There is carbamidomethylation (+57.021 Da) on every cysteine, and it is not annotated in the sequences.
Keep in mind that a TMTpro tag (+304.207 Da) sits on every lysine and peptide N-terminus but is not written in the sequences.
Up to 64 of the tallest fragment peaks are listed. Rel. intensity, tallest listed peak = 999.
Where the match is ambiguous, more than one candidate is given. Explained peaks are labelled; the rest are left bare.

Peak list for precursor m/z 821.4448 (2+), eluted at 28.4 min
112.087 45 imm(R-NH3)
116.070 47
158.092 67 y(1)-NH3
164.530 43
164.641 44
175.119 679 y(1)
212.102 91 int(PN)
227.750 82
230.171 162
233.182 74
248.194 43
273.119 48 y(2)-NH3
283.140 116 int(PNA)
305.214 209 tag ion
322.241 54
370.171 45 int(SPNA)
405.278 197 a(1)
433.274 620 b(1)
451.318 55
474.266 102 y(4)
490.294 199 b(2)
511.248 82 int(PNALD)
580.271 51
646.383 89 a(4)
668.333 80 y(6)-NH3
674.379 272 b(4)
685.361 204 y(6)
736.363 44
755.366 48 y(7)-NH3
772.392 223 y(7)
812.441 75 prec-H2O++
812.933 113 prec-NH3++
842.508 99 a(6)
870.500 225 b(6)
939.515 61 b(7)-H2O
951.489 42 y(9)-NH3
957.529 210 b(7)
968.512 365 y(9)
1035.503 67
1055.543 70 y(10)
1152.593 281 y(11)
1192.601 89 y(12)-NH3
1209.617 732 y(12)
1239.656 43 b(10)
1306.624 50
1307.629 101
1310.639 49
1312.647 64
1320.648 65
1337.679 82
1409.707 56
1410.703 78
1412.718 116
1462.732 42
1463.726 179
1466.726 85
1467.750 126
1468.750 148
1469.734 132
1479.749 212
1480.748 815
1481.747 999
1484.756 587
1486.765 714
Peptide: QGPSPVSPNALDR (prob. 99%)
Modifications: only the fixed ones; Molecular formula: C64[13C]7H117N19[15N]2O23; Monoisotopic mass: 1640.8807 Da; Explained intensity: 52%; Backbone bonds with an ion: 9 of 12; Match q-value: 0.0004; Taxon: Homo sapiens; Neutral mass: 1640.875 Da; Order taken from the database: P5-V6, P8-N9, L11-D12

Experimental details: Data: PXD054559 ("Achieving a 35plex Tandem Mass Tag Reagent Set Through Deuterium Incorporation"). Sampled organism(s): Homo sapiens. Conditions of this sample: material: cells. Protein cleavage by trypsin. Peptide fragmentation: HCD.